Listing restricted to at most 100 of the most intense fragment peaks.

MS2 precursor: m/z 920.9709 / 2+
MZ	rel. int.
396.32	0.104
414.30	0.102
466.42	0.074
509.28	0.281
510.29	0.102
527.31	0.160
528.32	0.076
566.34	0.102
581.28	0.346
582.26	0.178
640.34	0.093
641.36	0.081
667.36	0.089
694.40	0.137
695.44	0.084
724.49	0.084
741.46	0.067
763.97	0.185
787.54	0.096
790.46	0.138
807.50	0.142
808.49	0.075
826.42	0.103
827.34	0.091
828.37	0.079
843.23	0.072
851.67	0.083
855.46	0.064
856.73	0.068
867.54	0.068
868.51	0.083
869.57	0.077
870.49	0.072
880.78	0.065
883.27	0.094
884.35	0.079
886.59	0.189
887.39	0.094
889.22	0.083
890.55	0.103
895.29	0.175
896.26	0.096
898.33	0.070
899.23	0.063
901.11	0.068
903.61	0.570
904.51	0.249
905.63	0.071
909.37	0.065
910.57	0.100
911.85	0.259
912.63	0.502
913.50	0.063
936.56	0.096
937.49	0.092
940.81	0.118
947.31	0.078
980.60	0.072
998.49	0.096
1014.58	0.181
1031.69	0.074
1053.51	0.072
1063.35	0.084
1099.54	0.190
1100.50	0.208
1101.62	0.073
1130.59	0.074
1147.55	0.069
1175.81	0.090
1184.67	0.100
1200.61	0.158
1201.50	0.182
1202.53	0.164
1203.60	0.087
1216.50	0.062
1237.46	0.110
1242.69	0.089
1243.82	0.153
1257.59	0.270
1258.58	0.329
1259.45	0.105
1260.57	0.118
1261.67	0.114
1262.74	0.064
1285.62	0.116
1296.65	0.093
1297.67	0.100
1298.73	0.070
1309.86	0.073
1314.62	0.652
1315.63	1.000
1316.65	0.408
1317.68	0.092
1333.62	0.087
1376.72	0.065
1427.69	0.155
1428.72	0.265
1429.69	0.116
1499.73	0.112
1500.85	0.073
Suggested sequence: LGTAAIGGTYELIDFDGK [confident, 99%]
Calculated monoisotopic mass: 1839.9254 Da
Explained intensity: 31%
Cleavages seen: 10 of 17
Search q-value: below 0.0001
Observed mass: 1839.927 Da
Residues the ladder does not order: L1-A5, F15-K18
Fragment annotation:
466.42	y4+
581.28	y5+
694.40	y6+
807.50	y7+
936.56	y8+
1099.54	y9+
1200.61	y10+
1257.59	y11+
1314.62	y12+
1427.69	y13+
414.30	b5+
527.31	b6+
641.36	b8+
1147.55	b12+
1260.57	b13+
1296.65	y12-H2O+
855.46	y17-H2O++
396.32	b5-H2O+
509.28	b6-H2O+
566.34	b7-H2O+
724.49	b9-H2O+
1130.59	b12-NH3+
1242.69	b13-H2O+
911.85	p-H2O++
510.29	b6-H2O+ M+1
582.26	y5+ M+1
808.49	y7+ M+1
1261.67	b13+ M+1

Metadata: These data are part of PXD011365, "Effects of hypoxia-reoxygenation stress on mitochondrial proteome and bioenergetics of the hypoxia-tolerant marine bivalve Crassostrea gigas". The sample under study is from Magallana gigas. Protein cleavage by trypsin. Fragment m/z values are accurate only to about 0.5.